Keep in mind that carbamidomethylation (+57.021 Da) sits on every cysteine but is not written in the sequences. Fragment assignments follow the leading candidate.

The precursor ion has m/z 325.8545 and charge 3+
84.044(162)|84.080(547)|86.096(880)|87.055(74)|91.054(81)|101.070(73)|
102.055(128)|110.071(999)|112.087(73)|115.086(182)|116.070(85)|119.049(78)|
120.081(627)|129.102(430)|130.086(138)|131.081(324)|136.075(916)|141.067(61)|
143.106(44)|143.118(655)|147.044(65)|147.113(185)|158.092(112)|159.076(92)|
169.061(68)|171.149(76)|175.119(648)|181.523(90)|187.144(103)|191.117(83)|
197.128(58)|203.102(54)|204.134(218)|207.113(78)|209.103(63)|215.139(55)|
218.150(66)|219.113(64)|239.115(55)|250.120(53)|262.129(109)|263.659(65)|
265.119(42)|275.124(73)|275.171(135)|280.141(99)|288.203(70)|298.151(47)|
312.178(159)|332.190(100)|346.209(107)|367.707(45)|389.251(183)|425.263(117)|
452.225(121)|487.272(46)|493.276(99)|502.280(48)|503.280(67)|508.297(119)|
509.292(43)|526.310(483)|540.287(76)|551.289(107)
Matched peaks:
- imm(L/I), 86.096
- imm(H), 110.071
- imm(R-NH3), 112.087
- a2, 143.118
- y1-NH3, 158.092
- y1, 175.119
- y4 2+, 263.659
- int(AAH), 280.141
- y2, 288.203
- y5 2+, 332.190
- y6 2+, 367.707
- y3, 389.251
- y4-H2O, 508.297
- y4, 526.310
Proposed sequence: GIAAHHTLR
Confidence: confident, 99%
Mods: none | Elemental formula: C42H70N16O11 | Precursor error: +0.7 ppm | Share of listed intensity explained: 40% | Cleavages seen: 6 of 8 | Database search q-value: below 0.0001 | Protein match: ER membrane protein complex subunit 1 (TGME49_205740, S8F8Q7) | Position in protein: 1234-1242 | Organism: Toxoplasma gondii | Observed mass: 974.542 Da | Order not fixed by the main ion series: G1-A3

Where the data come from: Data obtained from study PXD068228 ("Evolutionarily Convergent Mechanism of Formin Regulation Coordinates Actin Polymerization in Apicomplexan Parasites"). This one is from Toxoplasma gondii ME49. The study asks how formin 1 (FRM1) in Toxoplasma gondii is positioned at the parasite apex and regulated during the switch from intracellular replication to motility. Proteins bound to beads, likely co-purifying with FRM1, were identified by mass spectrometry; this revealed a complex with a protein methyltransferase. The peptides come from proteins digested with trypsin. Instrument for these spectra: Orbitrap Eclipse.